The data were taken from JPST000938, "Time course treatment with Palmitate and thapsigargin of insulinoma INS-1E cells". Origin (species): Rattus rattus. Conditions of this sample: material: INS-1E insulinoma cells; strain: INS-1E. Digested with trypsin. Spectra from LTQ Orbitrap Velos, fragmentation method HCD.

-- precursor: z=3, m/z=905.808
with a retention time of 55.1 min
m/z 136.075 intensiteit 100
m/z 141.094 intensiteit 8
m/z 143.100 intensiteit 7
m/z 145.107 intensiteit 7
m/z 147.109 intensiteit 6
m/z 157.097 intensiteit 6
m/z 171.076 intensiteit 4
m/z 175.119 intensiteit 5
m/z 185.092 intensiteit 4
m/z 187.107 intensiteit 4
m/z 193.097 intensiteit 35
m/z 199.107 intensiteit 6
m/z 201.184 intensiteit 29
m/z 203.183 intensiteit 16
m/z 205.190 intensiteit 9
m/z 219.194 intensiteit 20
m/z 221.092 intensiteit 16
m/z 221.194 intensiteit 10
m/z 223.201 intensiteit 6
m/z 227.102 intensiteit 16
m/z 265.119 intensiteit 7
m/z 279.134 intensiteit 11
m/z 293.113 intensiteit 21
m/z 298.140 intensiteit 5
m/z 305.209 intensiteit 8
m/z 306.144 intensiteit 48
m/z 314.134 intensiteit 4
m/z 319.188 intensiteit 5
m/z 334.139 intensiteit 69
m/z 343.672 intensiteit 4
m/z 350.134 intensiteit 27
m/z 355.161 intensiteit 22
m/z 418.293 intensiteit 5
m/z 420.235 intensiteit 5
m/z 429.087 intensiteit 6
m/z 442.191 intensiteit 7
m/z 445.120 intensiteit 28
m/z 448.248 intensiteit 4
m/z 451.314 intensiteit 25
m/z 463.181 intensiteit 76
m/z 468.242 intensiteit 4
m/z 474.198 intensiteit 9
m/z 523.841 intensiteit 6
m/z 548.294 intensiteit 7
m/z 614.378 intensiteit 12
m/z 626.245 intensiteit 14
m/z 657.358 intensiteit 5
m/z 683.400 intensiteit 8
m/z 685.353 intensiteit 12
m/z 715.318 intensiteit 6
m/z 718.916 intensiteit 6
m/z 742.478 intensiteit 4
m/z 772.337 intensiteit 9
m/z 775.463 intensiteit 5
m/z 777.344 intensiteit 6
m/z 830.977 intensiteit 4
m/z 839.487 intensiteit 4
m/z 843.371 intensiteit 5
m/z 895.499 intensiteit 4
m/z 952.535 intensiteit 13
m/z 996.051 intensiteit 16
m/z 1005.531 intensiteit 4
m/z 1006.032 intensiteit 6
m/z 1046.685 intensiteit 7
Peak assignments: 136.075: immonium Y, 463.181: b4, 334.139: b3, 306.144: a3, 193.097: GY-CO internal, 350.134: GYE internal, 451.314: y1, 355.161: PEQ internal, 293.113: YE internal, 996.051: y12^2, 221.092: GY internal, 227.102: PE internal, 626.245: b5, 952.535: y11^2, 614.378: y2, 683.400: y6^2, 305.209: tag ion, 265.119: YE-CO internal, 1046.685: y3, 442.191: SPEQ internal, 199.107: PE-CO internal, 523.841: y3^2, 718.916: y7^2, 157.097: SP-CO internal, 775.463: y8^2, 468.242: PEQL internal, 185.092: SP internal, 839.487: y9^2, 830.977: y9-NH3^2, 895.499: y10-NH3^2, 314.134: SPE internal, 171.076: b2, 187.107: VS internal
Candidate: [Acetyl]-AGYEYVSPEQLAGFDK[iTRAQ8plex]YK[iTRAQ8plex] - firm
Mods: acetylation on the N-terminus, an iTRAQ 8-plex tag on K16 and an iTRAQ 8-plex tag on K18; Chemical formula: C112[13C]14H187N27[15N]2O37; Bond coverage: 13 of 17; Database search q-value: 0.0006; Observed mass: 2714.402 Da